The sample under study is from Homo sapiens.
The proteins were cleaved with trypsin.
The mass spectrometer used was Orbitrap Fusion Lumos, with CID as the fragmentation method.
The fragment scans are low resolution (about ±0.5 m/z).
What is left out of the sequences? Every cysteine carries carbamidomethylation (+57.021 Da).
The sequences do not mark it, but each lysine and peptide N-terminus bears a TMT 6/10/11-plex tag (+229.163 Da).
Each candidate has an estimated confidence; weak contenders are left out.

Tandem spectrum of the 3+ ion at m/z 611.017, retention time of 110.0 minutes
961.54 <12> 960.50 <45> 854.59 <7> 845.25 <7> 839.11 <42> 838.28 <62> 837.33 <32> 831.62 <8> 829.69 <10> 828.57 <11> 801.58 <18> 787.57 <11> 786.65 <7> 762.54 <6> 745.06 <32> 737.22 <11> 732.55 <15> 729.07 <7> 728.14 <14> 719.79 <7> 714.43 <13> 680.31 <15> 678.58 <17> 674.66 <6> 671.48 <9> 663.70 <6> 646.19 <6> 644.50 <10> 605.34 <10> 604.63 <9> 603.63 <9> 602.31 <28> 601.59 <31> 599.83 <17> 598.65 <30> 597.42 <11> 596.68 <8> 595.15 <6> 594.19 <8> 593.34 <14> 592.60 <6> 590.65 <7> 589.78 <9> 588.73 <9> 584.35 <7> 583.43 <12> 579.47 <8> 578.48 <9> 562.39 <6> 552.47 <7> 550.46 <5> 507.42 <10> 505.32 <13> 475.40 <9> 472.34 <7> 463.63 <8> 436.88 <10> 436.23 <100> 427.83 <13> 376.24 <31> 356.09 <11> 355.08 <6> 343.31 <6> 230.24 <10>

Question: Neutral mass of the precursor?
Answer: M = (m/z − 1.00728) × 3 = 1830.029 Da.

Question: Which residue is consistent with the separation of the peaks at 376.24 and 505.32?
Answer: With a residue mass of 129.04, glutamate (E) matches the gap of 129.08.

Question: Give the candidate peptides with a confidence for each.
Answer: IEEMVEPLREK - firm

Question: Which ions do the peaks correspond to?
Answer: 436.23 y5^2, 960.50 b6, 745.06 y10^2, 376.24 y1, 680.31 y9^2, 505.32 y2, 714.43 b4-18, 961.54 b6 13C, 583.43 b3-18, 605.34 prec-18^3, 671.48 y9-18^2, 854.59 y5-17, 472.34 b2, 343.31 b1, 550.46 y7^2

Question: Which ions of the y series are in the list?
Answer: y1, y2, y5, y7, y9 and y10.